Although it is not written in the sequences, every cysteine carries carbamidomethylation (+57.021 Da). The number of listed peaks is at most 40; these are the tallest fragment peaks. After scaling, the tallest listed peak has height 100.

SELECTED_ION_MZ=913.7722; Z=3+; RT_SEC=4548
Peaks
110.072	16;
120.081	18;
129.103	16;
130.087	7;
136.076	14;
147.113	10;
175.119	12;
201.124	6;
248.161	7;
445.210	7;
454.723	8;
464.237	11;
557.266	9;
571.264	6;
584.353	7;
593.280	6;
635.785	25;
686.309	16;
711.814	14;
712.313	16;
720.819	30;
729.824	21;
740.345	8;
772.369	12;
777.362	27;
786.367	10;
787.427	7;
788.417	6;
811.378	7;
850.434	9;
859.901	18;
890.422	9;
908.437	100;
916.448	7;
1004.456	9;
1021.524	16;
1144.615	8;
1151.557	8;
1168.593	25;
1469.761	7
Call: ASINGHFYNHETSIFIPAFESETK [very strong]
Elemental formula: C125H179N31O39
Error: -1.0 ppm
Explained intensity: 83%
Bonds covered: 15 of 23
Species: Homo sapiens
Neutral mass: 2738.295 Da
Interpreted peaks:
110.072	imm H
120.081	imm F
129.103	y1-H2O
130.087	y1-NH3
136.076	imm Y
147.113	y1
201.124	int(SI)
248.161	y2
445.210	int(PAFE)
454.723	y8^2+
464.237	y4
571.264	b10^2+
593.280	y5
635.785	b11^2+
686.309	b12^2+
720.819	b13-H2O^2+
729.824	b13^2+
740.345	y6
777.362	b14-H2O^2+
786.367	b14^2+
811.378	y7
859.901	b15^2+
890.422	b8
908.437	y8
916.448	b16^2+
1004.456	b9
1021.524	y9
1151.557	y10-NH3
1168.593	y10
1469.761	y13

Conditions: The biological source of the sample is Homo sapiens. The sample: material: bladder tissue; method: LC-MS/MS, Q Exactive HF. Proteolytic enzyme: trypsin. Fragmentation was done with HCD.